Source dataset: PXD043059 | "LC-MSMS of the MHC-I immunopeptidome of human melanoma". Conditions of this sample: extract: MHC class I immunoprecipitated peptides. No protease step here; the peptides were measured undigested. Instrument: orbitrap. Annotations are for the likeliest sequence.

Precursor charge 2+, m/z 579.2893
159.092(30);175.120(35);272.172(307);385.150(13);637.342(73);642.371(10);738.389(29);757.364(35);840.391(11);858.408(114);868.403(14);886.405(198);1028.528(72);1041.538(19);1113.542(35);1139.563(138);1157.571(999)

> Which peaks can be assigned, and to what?
imm W (159.092), y1 (175.120), y2 (272.172), b3-H2O (385.150), y5-NH3 (637.342), y6-NH3 (738.389), b6 (757.364), a7 (858.408), b7-H2O (868.403), b7 (886.405), y8 (1028.528), precursor (1157.571)

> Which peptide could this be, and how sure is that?
1. ESWTPREPR (firm)